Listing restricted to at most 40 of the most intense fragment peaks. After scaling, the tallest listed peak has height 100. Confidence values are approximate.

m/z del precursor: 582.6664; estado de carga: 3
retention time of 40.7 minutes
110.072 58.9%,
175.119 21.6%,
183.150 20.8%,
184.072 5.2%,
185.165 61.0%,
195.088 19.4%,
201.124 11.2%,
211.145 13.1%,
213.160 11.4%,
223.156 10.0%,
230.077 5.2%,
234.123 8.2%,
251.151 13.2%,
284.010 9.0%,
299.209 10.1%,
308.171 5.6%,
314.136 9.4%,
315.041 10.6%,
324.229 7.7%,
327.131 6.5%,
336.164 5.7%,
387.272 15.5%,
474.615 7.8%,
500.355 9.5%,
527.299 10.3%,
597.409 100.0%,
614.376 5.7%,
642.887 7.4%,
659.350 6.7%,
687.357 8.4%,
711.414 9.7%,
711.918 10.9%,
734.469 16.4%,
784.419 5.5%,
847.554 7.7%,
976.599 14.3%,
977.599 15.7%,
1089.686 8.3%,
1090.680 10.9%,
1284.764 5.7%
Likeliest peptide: DPIHGHIELHPLLVR
How sure: 0.99
Close rivals: none close
Modifications: none | Calculated monoisotopic mass: 1744.9737 Da | Intensity explained: 75% | Backbone bonds with an ion: 8 of 14 | Protein: Deoxynucleoside triphosphate triphosphohydrolase SAMHD1 (SAMHD1, Q9Y3Z3) | Organism: Homo sapiens | Observed mass: 1744.977 Da
Peaks accounted for: {"597.409": "y5", "185.165": "int LV-CO", "110.072": "Imm-H", "175.119": "y1", "183.150": "int PI-CO", "195.088": "int HG", "734.469": "y6", "977.599": "y8 13C", "387.272": "y3", "976.599": "y8", "251.151": "int IH", "211.145": "int PI", "213.160": "int LV", "1090.680": "y9 13C", "299.209": "y5 2+", "223.156": "int IH-CO", "500.355": "y4", "1089.686": "y9", "324.229": "int PLL", "847.554": "y7", "308.171": "int IHG"}

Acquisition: Sampled organism(s): Homo sapiens. Fragment ions were generated by HCD.